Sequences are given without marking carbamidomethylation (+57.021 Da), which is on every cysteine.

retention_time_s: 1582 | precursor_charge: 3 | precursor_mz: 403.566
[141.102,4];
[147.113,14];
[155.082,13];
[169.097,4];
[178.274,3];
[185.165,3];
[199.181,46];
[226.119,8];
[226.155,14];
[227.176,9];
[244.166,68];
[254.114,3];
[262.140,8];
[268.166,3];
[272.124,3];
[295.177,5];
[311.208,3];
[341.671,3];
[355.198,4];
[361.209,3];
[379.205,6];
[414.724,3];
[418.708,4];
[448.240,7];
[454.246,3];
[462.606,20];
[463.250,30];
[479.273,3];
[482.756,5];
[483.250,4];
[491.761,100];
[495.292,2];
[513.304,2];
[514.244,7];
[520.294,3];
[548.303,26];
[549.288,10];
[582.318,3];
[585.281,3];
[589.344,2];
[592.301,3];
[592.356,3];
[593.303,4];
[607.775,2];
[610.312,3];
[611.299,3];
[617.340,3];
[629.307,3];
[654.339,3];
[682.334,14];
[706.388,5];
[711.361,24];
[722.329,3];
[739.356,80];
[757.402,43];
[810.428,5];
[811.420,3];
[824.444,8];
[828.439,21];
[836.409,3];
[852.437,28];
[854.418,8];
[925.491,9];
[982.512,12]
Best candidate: ILGPAPRMEPK
Estimated probability: 99%
Mods: none
Formula: C54H93N15O14S
Monoisotopic mass: 1207.6747 Da
Cleavages seen: 7 of 10
From protein: Centrosome-associated protein 350 (CEP350, Q5VT06)
Species: Homo sapiens
Residues the ladder does not order: P6-E9
Ion assignments: [(141.102, "int. PA-CO"), (147.113, "y1"), (155.082, "int. GP"), (169.097, "int. PA"), (199.181, "a2"), (226.119, "int. GPA"), (226.155, "y2-H2O"), (227.176, "b2"), (244.166, "y2"), (268.166, "int. LGP"), (355.198, "y3-H2O"), (379.205, "y6(2+)"), (414.724, "y7(2+)"), (454.246, "y8-H2O(2+)"), (463.250, "y8(2+)"), (482.756, "y9-H2O(2+)"), (483.250, "y9-NH3(2+)"), (491.761, "y9(2+)"), (514.244, "int. PRME"), (548.303, "y10(2+)"), (611.299, "int. PRMEP"), (682.334, "int. PAPRME"), (757.402, "y6"), (810.428, "y7-H2O"), (811.420, "y7-NH3"), (828.439, "y7"), (925.491, "y8"), (982.512, "y9")]

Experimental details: Species listed for the study: Homo sapiens and Mus musculus. Conditions of this sample: genotype: JMJD5 wild type. The peptides result from digestion with trypsin. Precursors were fragmented using HCD; instrument: Orbitrap Fusion Lumos.